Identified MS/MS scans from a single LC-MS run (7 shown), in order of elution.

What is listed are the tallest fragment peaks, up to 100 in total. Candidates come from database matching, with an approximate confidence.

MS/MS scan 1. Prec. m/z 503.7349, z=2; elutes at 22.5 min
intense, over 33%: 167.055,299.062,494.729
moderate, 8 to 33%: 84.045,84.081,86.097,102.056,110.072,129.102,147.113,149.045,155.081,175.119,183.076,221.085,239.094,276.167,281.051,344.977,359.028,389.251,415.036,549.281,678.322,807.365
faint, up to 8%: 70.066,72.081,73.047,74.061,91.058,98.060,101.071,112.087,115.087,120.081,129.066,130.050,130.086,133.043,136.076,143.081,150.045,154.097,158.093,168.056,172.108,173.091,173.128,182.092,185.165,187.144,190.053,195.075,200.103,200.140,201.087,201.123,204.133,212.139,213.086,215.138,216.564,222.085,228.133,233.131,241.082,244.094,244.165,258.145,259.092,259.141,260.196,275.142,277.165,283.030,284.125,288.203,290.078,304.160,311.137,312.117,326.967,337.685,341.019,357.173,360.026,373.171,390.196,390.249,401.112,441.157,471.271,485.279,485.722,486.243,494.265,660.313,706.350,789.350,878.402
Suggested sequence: QAEEC[+57.0215]ITR
Confidence: high
Protein match: Glutathione S-transferase LANCL1 (Lancl1, O89112)
Location: 129-136
Stretches of unproven order: none
Assignments: prec-H2O²⁺ (494.729), y(1) (175.119), y(2) (276.167), y(4) (549.281), immonium L/I (86.097), immonium E (102.056), b(2)-NH3 (183.076), y(3) (389.251), y(6) (807.365), y(5) (678.322), immonium E-H2O (84.045), b(2)-H2O (182.092), a(1) (101.071), a(2) (172.108), b(3)-NH3 (312.117), y(5)-H2O (660.313), b(2) (200.103), y(2)-NH3 (259.141), y(1)-NH3 (158.093), y(7) (878.402), immonium C(cam) (133.043), immonium R-NH3 (112.087), y(6)-H2O (789.350), b(4)-NH3 (441.157), b(3)-H2O (311.137), immonium T (74.061), y(4)²⁺ (275.142)

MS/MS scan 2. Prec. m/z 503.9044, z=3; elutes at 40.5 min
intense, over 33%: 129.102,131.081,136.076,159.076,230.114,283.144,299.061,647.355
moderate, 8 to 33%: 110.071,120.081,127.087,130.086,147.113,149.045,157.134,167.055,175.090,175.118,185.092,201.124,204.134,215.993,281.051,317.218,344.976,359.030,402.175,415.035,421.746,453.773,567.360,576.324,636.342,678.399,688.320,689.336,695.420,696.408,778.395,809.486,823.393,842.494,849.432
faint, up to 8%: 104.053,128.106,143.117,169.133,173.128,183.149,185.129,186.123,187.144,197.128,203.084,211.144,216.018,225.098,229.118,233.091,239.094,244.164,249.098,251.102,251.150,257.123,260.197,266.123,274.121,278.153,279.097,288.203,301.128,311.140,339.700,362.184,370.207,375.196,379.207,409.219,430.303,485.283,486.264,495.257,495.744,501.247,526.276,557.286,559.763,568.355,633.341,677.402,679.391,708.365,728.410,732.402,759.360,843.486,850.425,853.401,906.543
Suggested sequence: YDIAGHSGDGYNIK
Confidence: fairly high
Protein match: von Willebrand factor A domain-containing protein 8 (Vwa8, Q8CC88)
Location: 1758-1771
Stretches of unproven order: Y1-D2, A4-H6, S7-N12
Assignments: immonium Y (136.076), y(1)-H2O (129.102), y(1) (147.113), immonium H (110.071), y(1)-NH3 (130.086), y(8) (853.401), y(2) (260.197), y(11)²⁺ (559.763), a(2) (251.102), b(2) (279.097)
Probable co-eluting peptide: YFQHLLGK, charge 2, m/z 503.28; its peaks: y(2) (204.134), b(2) (311.140), y(3) (317.218), y(4) (430.303), y(5) (567.360), b(5) (689.336), y(6) (695.420)

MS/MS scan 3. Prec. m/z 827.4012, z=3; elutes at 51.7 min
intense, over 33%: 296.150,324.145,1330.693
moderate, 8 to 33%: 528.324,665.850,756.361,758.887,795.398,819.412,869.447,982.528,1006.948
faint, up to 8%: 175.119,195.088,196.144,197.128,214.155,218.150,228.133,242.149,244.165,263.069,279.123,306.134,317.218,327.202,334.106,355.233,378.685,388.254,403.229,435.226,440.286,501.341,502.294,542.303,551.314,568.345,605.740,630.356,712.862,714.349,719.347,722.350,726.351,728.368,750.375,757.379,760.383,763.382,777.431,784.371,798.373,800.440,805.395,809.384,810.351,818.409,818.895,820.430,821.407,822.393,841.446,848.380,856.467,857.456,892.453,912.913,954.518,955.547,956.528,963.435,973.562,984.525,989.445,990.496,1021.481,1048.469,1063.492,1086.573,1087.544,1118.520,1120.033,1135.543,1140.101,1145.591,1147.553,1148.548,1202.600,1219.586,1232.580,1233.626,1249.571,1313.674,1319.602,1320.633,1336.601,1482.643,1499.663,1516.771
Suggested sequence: QILLSTEEDSGAGPPRDGDGVPGGR
Confidence: fairly high
Protein match: Rho guanine nucleotide exchange factor 1 (Arhgef1, Q61210)
Location: 835-859
Stretches of unproven order: Q1-I2, E8-D9, S10-D17, G18-D19, G20-G24
Assignments: y(21)²⁺ (1006.948), prec-H2O³⁺ (821.407), y(23)²⁺ (1120.033), y(22)²⁺ (1063.492), y(16)²⁺ (726.351), y(20)²⁺ (963.435), a(2) (214.155), y(6) (542.303), b(2) (242.149), b(3) (355.233), y(1) (175.119), y(18)²⁺ (848.380), y(19)²⁺ (912.913), y(8) (714.349), y(13)-NH3 (1219.586), b(20)-H2O²⁺ (989.445)
Probable co-eluting peptide: HWPFMVVNDAGRPK, charge 2, m/z 827.42; its peaks: y(2) (244.165), b(2) (324.145), y(5) (528.324), b(6) (798.373), y(8) (856.467), y(10) (1086.573), y(12) (1330.693), y(13) (1516.771)

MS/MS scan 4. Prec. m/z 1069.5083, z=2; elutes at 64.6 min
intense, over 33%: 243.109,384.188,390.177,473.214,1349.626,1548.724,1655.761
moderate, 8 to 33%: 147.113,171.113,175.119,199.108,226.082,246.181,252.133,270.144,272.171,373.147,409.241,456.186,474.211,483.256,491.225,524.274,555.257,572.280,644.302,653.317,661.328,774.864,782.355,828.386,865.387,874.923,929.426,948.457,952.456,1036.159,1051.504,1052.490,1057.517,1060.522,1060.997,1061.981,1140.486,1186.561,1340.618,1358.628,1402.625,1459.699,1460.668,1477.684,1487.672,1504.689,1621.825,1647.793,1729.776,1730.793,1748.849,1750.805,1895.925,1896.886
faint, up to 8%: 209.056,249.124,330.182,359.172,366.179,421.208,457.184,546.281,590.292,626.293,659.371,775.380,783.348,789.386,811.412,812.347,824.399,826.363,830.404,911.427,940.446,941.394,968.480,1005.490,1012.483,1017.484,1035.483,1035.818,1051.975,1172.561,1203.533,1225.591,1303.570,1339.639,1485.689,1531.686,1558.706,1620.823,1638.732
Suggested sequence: NQFTVAQYEKFEEDYVK
Confidence: high
Protein match: Sulfotransferase 1 family member D1 (Sult1d1, Q3UZZ6)
Location: 266-282
Stretches of unproven order: none
Assignments: b(2) (243.109), y(12) (1548.724), b(3) (390.177), b(4)-H2O (473.214), y(10) (1349.626), prec-NH3²⁺ (1060.997), b(5)-H2O (572.280), y(14) (1748.849), b(4) (491.225), y(11) (1477.684), b(2)-NH3 (226.082), y(3) (409.241), y(7) (929.426), y(13) (1647.793), y(8) (1057.517), y(15)²⁺ (948.457), y(9) (1186.561), y(1) (147.113), y(11)-NH3 (1460.668), y(15) (1895.925), y(2) (246.181), VA internal (171.113), y(4) (524.274), y(6) (782.355), b(14) M+1 (1730.793), b(14) (1729.776), y(5) (653.317), b(6) (661.328), y(14)²⁺ (874.923), y(12)²⁺ (774.864), b(8) (952.456), b(3)-NH3 (373.147), b(6)-NH3 (644.302), b(14)²⁺ (865.387), b(12) (1485.689), y(13)²⁺ (824.399), b(11)-NH3 (1339.639), FT internal (249.124), b(5) (590.292), YEK internal (421.208), y(12)-NH3 (1531.686), y(16)²⁺ (1012.483), b(7) (789.386)

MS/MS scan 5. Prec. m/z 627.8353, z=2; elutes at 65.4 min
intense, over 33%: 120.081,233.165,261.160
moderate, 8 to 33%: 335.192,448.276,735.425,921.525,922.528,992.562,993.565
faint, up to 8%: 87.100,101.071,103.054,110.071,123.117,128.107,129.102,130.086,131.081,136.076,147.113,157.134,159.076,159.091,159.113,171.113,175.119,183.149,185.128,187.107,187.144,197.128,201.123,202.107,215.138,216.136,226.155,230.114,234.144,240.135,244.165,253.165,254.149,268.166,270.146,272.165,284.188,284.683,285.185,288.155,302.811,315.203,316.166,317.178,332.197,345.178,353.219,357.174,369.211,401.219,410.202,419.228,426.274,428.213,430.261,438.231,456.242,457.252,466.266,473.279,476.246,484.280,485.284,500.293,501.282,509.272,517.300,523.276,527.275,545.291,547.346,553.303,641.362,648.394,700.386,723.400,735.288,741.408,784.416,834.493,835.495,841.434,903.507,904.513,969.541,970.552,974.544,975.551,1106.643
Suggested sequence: ALTQGPWWAPK
Confidence: fairly high
Protein match: 1-phosphatidylinositol 4,5-bisphosphate phosphodiesterase delta-1 (Plcd1, Q8R3B1)
Location: 619-629
Stretches of unproven order: A1-L2, T3-Q4, P6-W7
Assignments: a(2) (157.134), b(2) (185.128), y(1)-H2O (129.102), y(1) (147.113), y(2) (244.165), y(7) (841.434), y(3) (315.203), y(4) (501.282), y(1)-NH3 (130.086), immonium Q (101.071), y(6) (784.416), immonium W (159.091), b(3)-H2O (268.166), y(2)-H2O (226.155)
Probable co-eluting peptide: FLASVSTVLTSK, charge 2, m/z 626.86; its peaks: y(2) (234.144), b(2) (261.160), b(3) (332.197), y(3) (335.192), b(4) (419.228), y(4) (448.276), y(5) (547.346), y(6) (648.394), y(7) (735.425), y(8) (834.493), y(9) (921.525), y(10) (992.562)

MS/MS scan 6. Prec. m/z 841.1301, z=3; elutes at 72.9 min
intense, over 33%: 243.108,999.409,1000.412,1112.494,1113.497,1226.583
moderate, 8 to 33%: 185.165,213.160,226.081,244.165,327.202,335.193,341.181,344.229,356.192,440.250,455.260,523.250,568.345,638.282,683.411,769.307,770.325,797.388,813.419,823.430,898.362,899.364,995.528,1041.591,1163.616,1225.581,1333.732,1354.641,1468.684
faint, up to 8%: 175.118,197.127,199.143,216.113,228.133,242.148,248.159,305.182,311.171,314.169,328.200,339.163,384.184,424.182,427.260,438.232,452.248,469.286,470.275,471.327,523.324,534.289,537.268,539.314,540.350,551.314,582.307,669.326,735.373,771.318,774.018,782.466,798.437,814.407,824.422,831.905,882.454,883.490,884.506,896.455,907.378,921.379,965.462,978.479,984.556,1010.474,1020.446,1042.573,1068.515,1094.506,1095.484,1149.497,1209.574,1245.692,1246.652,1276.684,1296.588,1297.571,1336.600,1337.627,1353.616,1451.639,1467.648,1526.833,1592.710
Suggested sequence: VVLNDGHFIPALGFGTTVPDKVPK
Confidence: fairly high
Protein match: 3-alpha-hydroxysteroid dehydrogenase type 1 (Akr1c14, Q91WT7)
Location: 8-31
Stretches of unproven order: L3-H7, P10-A11, P19-D20, K21-V22, P23-K24
Assignments: b(9) (995.528), y(6) (683.411), y(2) (244.165), y(5)-H2O (568.345), b(13) (1333.732), b(11) (1163.616), y(10) (1041.591), b(8) (882.454), b(2) (199.143), y(12) (1245.692), y(9) (984.556), y(7) (782.466), y(15) (1526.833), y(4) (471.327), b(12) (1276.684), b(11)²⁺ (582.307), b(7) (735.373)

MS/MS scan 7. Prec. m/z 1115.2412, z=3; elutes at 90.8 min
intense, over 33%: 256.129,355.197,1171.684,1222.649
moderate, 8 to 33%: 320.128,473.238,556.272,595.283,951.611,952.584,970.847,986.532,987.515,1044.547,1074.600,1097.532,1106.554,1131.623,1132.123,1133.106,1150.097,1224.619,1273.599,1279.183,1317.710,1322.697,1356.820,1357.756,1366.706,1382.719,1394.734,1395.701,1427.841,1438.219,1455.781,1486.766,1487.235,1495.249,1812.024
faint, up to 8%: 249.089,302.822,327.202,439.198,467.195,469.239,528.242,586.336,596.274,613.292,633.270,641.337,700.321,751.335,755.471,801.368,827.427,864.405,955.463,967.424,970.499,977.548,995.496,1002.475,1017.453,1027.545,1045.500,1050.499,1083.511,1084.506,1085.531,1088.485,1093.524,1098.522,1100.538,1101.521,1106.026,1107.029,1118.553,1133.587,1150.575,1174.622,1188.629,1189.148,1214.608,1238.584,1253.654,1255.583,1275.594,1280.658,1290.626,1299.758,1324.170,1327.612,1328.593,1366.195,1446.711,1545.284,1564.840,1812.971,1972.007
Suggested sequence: [+42.0106]-AAAVNSGSSLPLFDC[+57.0215]PTWAGKPPPGLHLDVVK
Confidence: fairly high
Protein match: Nuclear inhibitor of protein phosphatase 1 (Ppp1r8, Q8R3G1)
Location: 2-33
Stretches of unproven order: A1-A3, P11-D14, P16-W18, P22-K32
Assignments: b(3) (256.129), y(11) (1171.684), y(22)²⁺ (1222.649), b(4) (355.197), b(6) (556.272), y(28)²⁺ (1495.249), y(26)²⁺ (1394.734), y(18)²⁺ (986.532), y(23)²⁺ (1279.183), b(7)-H2O (595.283), y(24)²⁺ (1322.697), y(28)-NH3²⁺ (1486.766), y(27)²⁺ (1438.219), PLFD internal (473.238), y(25)²⁺ M+1 (1366.706), y(13) (1356.820), y(14) (1427.841), y(17) (1812.024), b(5) (469.239), y(11)²⁺ (586.336), PTWAGK internal (641.337), b(7) (613.292), b(8) (700.321), y(12) (1299.758), PLFDC[+57.0215] internal (633.270), a(4) (327.202), y(25)²⁺ (1366.195), b(7)-NH3 (596.274)

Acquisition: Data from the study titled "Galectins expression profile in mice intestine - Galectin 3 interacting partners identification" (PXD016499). Origin (species): Mus musculus. Conditions of this sample: strain: C57BL/6; material: jejunum enterocytes. The proteins were cleaved with trypsin. Fragmentation technique: HCD.